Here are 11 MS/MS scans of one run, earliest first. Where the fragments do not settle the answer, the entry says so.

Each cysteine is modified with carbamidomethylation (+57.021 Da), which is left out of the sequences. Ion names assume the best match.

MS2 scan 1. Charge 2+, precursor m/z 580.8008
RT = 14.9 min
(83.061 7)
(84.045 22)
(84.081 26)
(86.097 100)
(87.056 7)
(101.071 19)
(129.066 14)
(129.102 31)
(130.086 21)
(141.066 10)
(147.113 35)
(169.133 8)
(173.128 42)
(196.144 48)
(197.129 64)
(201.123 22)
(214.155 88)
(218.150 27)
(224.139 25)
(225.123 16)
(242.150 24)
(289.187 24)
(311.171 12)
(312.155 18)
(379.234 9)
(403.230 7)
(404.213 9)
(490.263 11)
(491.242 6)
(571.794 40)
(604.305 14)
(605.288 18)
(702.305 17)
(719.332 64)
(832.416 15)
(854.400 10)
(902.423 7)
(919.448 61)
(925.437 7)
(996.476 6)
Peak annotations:
ion	m/z
y1	147.113
y2	218.150
y3	289.187
y4	404.213
y5	491.242
y6	605.288
y7	719.332
y8	832.416
y9	919.448
b2	242.150
y1-H2O	129.102
y1-NH3	130.086
y2-NH3	201.123
y7-NH3	702.305
y9-NH3	902.423
b2-H2O	224.139
b2-NH3	225.123
b3-H2O	311.171
b3-NH3	312.155
b8-H2O	854.400
b9-H2O	925.437
b10-H2O	996.476
a1	101.071
a2	214.155
parent-H2O(2+)	571.794
Imm-Q-NH3	84.045
Imm-K-NH3	84.081
Imm-L/I	86.097
Imm-N	87.056
Peptide: QLSLNNSN(+0.98)AAK, less likely; else QLSLNN(+0.98)SNAAK, less likely; else QLSLN(+0.98)NSNAAK, less likely
Too few site-determining ions to place the modification firmly.

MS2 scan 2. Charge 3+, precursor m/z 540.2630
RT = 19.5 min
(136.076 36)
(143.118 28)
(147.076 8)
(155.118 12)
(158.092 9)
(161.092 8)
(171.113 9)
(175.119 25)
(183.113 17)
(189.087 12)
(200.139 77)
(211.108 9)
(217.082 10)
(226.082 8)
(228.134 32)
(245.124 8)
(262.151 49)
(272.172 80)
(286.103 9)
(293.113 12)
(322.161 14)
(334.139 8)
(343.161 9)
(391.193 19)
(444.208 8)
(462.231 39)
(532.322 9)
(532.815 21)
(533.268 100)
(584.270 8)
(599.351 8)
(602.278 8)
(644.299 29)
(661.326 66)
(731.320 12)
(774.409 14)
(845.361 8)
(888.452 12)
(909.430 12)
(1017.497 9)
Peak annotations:
ion	m/z
y1	175.119
y2	262.151
y3	391.193
y4	462.231
y5	533.268
y6	661.326
y7	774.409
y8	888.452
y9	1017.497
b2	228.134
b3	343.161
y1-NH3	158.092
y2-NH3	245.124
y6-NH3	644.299
y6-H2O(2+)	322.161
b2-NH3	211.108
a2	200.139
ES-CO internal	189.087
ES internal	217.082
Peptide: NLDNAAENLQAAESR isolated at M+3, more likely than not; else NLDN(+0.98)AAENLQAAESR isolated at M+2, less likely
A deamidated peptide is hard to tell from a heavier isotope of the unmodified one.

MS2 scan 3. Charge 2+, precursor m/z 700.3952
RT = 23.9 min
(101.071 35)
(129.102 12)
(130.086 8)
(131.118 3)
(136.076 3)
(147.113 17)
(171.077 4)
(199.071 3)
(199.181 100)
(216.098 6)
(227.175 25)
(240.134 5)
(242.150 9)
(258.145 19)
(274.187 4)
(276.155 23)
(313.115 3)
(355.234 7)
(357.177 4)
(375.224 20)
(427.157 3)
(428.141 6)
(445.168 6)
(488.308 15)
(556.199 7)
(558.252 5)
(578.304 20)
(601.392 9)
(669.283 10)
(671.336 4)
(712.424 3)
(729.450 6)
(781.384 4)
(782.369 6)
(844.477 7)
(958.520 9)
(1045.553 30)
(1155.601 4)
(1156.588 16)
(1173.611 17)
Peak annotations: nothing assigned
Peptide: no reliable match

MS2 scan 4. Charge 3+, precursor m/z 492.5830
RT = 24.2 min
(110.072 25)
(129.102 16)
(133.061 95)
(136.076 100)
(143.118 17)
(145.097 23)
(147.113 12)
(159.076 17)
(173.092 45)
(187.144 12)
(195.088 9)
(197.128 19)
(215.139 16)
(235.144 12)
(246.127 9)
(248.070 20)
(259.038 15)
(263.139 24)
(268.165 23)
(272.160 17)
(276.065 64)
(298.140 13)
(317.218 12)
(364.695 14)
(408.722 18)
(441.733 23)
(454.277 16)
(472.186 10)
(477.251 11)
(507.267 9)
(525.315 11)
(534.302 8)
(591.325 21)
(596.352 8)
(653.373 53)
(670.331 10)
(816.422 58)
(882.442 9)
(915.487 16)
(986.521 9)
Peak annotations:
ion	m/z
y1	147.113
y3	317.218
y4	454.277
y5	525.315
y6	596.352
y7	653.373
y8(2+)	408.722
b2	276.065
y1-H2O	129.102
b4-H2O	472.186
a2	248.070
TA-CO internal	145.097
TA internal	173.092
IT-CO internal	187.144
HG internal	195.088
IT-H2O internal	197.128
IT internal	215.139
VY-CO internal	235.144
VY internal	263.139
TAV internal	272.160
Imm-H	110.072
Imm-Y	136.076
Peptide: DCITAVYGAAHGIK, almost certain
Modifications: only the fixed ones; Cleavages seen: 8 of 13; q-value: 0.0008; Termini: one end was not made by the enzyme

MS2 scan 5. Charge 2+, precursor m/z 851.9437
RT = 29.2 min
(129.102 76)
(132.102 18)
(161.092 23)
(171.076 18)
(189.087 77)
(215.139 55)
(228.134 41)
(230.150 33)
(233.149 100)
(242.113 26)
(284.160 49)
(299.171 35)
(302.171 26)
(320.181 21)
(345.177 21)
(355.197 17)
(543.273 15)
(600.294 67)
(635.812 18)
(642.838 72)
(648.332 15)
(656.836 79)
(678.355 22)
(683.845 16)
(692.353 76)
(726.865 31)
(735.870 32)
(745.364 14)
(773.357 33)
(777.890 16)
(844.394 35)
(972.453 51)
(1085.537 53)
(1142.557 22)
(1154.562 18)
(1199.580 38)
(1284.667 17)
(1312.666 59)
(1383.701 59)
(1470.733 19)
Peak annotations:
ion	m/z
y1	132.102
y2	233.149
y3	320.181
b2	230.150
b3	345.177
b7	773.357
b8	844.394
b9	972.453
b10	1085.537
b10(2+)	543.273
b11	1142.557
b12	1199.580
b12(2+)	600.294
b13	1312.666
b13(2+)	656.836
b14	1383.701
b14(2+)	692.353
b15	1470.733
b15(2+)	735.870
y2-H2O	215.139
y3-H2O	302.171
b14-NH3(2+)	683.845
b15-H2O(2+)	726.865
a7	745.364
a13	1284.667
ST-CO internal	161.092
ST-H2O internal	171.076
ST internal	189.087
LGG internal	228.134
QLG internal	299.171
Peptide: TKDSFGHAQLGGLASTL, almost certain
Modifications: none; Cleavages seen: 12 of 16; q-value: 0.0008; Termini: one end was not made by the enzyme

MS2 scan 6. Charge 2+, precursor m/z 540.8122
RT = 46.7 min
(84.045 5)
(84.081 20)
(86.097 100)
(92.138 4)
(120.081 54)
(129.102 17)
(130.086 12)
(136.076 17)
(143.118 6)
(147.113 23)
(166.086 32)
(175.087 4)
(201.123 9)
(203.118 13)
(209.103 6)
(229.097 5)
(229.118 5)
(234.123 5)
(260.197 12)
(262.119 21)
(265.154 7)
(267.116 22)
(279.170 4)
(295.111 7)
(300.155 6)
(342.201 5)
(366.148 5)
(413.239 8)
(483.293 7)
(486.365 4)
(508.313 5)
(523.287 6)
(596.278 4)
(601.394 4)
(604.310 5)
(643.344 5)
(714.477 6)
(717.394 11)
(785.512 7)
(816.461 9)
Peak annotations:
ion	m/z
y1	147.113
y2	260.197
y4	486.365
y5	601.394
y6	714.477
y7	785.512
b2	295.111
b3	366.148
y1-H2O	129.102
y1-NH3	130.086
b6-CH4SO	643.344
a2	267.116
parent-CH4SO(2+)	508.313
LD-CO internal	201.123
LD internal	229.118
ALD internal	300.155
LDL internal	342.201
ALDL internal	413.239
Imm-K-NH3	84.081
Imm-L/I	86.097
Imm-F	120.081
Peptide: M(+15.99)FALDLIIK isolated at M+1, highly likely
Modifications: oxidation on M1; Cleavages seen: 6 of 8; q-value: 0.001

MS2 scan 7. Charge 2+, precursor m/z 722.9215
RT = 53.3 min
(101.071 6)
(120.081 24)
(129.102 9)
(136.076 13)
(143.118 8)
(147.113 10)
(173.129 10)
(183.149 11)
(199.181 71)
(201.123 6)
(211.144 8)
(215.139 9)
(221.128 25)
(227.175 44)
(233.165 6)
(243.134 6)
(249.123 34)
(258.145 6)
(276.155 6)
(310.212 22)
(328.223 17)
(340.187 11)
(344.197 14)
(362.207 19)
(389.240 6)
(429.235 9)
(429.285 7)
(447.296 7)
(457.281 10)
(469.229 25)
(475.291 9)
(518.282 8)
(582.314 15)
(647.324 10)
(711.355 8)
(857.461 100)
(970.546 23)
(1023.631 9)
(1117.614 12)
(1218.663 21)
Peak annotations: nothing assigned
Peptide: unassigned

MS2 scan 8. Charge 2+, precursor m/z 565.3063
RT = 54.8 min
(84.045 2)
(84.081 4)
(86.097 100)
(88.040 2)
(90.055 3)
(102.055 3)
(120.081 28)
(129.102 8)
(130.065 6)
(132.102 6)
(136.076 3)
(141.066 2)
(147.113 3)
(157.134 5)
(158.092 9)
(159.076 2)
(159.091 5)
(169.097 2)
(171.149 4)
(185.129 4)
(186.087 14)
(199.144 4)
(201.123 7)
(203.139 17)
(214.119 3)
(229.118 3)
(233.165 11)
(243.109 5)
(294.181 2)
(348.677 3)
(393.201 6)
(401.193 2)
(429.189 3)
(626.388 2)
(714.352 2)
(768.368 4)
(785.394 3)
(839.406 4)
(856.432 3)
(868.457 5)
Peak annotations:
ion	m/z
y1	90.055
y2	203.139
b2	186.087
b3	243.109
b4	429.189
b7	714.352
b8	785.394
b9	856.432
y2-H2O	185.129
b8-NH3	768.368
b9-NH3	839.406
a2	158.092
a4	401.193
AAA internal	214.119
Imm-L/I	86.097
Imm-W	159.091
Peptide: NAGWLTAAAALA, almost certain
Modifications: none; Cleavages seen: 8 of 11; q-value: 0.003; Termini: one end was not made by the enzyme

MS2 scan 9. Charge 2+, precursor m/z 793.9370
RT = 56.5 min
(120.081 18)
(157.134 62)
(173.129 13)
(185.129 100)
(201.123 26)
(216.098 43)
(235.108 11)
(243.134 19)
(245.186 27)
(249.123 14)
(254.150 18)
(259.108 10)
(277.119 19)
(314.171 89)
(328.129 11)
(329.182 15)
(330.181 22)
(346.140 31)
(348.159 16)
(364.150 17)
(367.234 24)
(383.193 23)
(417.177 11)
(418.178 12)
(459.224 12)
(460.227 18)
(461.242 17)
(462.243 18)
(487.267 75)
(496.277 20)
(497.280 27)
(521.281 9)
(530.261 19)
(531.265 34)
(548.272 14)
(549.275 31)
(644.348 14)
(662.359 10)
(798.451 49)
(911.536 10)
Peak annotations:
ion	m/z
y4	487.267
y7	798.451
y8	911.536
b2	216.098
b3	329.182
b4-NH3	383.193
LAM(+31.99) internal	348.159
LAM(+31.99)L internal	461.242
Peptide: TNLAM(+31.99)LIPTIPGWK, about even

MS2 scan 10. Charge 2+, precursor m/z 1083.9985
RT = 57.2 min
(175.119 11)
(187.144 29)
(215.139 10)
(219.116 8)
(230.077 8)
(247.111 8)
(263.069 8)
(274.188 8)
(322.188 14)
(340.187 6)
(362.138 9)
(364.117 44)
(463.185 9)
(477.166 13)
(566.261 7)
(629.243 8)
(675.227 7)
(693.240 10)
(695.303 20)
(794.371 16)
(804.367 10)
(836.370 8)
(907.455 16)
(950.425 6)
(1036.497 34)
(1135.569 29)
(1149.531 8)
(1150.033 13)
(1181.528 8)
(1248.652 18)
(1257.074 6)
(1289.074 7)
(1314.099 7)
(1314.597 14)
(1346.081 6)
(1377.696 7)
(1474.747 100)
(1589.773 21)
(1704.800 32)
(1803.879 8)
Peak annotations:
ion	m/z
y1	175.119
y2	274.188
y4	566.261
y5	695.303
y6	794.371
y7	907.455
y8	1036.497
y9	1135.569
y10	1248.652
y11	1377.696
y12	1474.747
y13	1589.773
y14	1704.800
y15	1803.879
b3	364.117
b4	463.185
b6	693.240
b6-CH4SO	629.243
b6-H2O	675.227
M(+15.99)V-CO internal	219.116
M(+15.99)V internal	247.111
DM(+15.99) internal	263.069
PEL internal	340.187
DM(+15.99)V internal	362.138
DM(+15.99)VD internal	477.166
Peptide: TDM(+15.99)VDDPELVELVEM(+31.99)EVR, highly likely
Modifications: oxidation on M3 and dioxidation on M15; Cleavages seen: 14 of 17; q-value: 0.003

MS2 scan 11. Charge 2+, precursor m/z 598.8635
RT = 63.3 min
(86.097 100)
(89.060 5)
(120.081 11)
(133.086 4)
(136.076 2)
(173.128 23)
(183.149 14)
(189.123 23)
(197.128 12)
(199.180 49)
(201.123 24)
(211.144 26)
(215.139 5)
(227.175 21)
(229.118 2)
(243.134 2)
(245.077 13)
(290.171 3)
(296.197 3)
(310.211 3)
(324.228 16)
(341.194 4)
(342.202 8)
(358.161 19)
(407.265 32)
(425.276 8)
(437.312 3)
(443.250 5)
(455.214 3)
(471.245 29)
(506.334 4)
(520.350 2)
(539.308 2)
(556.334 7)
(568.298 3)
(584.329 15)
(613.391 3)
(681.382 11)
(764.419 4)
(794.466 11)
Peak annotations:
ion	m/z
y2	189.123
y3	290.171
y6	613.391
b2	227.175
b3	342.202
b4	471.245
b5	584.329
b6	681.382
b7	794.466
a2	199.180
a4	443.250
a5	556.334
TV-CO internal	173.128
IP-CO internal	183.149
IT-H2O internal	197.128
TV internal	201.123
IP internal	211.144
IT internal	215.139
ID internal	229.118
EI internal	243.134
DE internal	245.077
IPI internal	324.228
IDE internal	358.161
PIIT internal	425.276
IPII internal	437.312
DEIP internal	455.214
Imm-L/I	86.097
Peptide: LIDEIPIITVA, almost certain
Modifications: none; Cleavages seen: 8 of 10; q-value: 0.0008; Termini: one end was not made by the enzyme

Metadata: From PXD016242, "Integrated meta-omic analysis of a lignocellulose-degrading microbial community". The sample: organism: SEM1b microbial consortium (Ruminiclostridium thermocellum, Coprothermobacter proteolyticus, Methanothermobacter thermautotrophicus and others); material: cells from culture; medium: spruce cellulose medium; time: 38 h. Protease used: trypsin. Tandem mass spectra were obtained on Q Exactive by means of HCD fragmentation.